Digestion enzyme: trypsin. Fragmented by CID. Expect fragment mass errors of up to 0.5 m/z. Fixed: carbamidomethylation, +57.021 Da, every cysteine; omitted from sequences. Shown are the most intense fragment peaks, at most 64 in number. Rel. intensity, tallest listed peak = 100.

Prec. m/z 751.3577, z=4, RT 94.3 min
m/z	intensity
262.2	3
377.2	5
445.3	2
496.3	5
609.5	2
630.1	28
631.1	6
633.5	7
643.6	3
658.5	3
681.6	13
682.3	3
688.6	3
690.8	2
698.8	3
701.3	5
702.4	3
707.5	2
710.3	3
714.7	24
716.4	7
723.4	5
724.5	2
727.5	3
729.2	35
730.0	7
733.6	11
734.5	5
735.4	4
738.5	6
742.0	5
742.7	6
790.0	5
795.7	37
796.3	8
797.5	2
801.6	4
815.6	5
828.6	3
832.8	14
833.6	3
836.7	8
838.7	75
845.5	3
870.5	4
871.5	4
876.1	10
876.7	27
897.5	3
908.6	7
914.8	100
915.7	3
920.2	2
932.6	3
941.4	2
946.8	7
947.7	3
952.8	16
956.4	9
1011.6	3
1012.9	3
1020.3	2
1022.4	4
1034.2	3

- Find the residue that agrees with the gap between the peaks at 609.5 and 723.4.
  Gap of 113.9 observed, consistent with residue mass 114.0 for asparagine (N).

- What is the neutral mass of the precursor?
  First m/z − 1.00728, then × 4: 3001.402 Da.

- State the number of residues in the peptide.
  It contains 25 residues.

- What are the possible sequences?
  FNDLENEVNQQYKDDKGELNLAYSR
Probability correct: 99%

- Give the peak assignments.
  b3 377.2, y4 496.3, y5 609.5, y17³⁺ 681.6, y12²⁺ 690.8, y18³⁺ 714.7, y6 723.4, y6 13C 724.5, b6 733.6, b6 13C 734.5, y20³⁺ 795.7, y21-H2O³⁺ or y21-NH3³⁺ 832.8, y21³⁺ 838.7, y22³⁺ 876.1, y23³⁺ or b23³⁺ 914.8, y24³⁺ 952.8, y9 1022.4

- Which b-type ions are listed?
  b3 and b6.

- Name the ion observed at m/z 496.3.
  The peak at m/z 496.3 comes from y4, that is, the last 4 residues (AYSR), charge 1+.

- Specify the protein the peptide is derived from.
  ABC transporter, ATP-binding protein (NWMN_0688, A0A0H3K7H8), residues 291 to 315.